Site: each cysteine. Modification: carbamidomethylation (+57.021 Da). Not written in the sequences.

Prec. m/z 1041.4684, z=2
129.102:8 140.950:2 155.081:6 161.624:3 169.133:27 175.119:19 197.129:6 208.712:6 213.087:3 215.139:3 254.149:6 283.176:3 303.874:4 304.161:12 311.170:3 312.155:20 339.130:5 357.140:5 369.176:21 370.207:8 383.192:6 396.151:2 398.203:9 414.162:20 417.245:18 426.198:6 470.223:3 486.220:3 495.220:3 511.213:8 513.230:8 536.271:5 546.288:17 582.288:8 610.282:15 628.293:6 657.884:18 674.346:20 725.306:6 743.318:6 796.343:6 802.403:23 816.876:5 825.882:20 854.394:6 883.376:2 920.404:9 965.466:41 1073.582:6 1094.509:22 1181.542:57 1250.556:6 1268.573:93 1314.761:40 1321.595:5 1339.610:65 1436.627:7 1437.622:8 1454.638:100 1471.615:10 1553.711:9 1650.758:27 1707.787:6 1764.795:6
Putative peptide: Q[Deamidated]TSGGPVDASSEYQQELER
Reliability: 0.99
Molecular formula: C85H132N24O37
Monoisotopic mass: 2080.9185 Da
Precursor mass error: +1.8 ppm
Cleavages seen: 16 of 18
Protein match: ATP synthase peripheral stalk subunit F6, mitochondrial (ATP5PF, P18859)
Protein positions: 55-73
Protein's organism: Homo sapiens
Assignments: 155.081 -> int GP, 169.133 -> int PV-CO, 175.119 -> y1, 197.129 -> int PV, 213.087 -> b2-H2O, 254.149 -> int GPV, 304.161 -> y2, 311.170 -> int GGPV, 312.155 -> int PVD, 357.140 -> b4-H2O, 369.176 -> int GPVD, 383.192 -> int PVDA, 414.162 -> b5-H2O, 417.245 -> y3, 470.223 -> int PVDAS, 511.213 -> b6-H2O, 546.288 -> y4, 610.282 -> b7-H2O, 628.293 -> b7, 674.346 -> y5, 725.306 -> b8-H2O, 743.318 -> b8, 796.343 -> b9-H2O, 802.403 -> y6, 816.876 -> y14-H2O^2+, 825.882 -> y14^2+, 854.394 -> y15^2+, 883.376 -> b10-H2O, 965.466 -> y7, 1094.509 -> y8, 1181.542 -> y9, 1250.556 -> y10-H2O, 1268.573 -> y10, 1321.595 -> y11-H2O, 1339.610 -> y11, 1436.627 -> y12-H2O, 1437.622 -> y12-NH3, 1454.638 -> y12, 1553.711 -> y13, 1650.758 -> y14, 1707.787 -> y15, 1764.795 -> y16

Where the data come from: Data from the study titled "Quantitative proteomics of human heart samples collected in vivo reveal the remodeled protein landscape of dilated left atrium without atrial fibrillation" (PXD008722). Biological source: Homo sapiens. Sample conditions: material: right atrium biopsy; clinical group: mitral valve regurgitation; fraction: 7. Cleaved with trypsin. The instrument was Q Exactive, and the fragmentation method was HCD.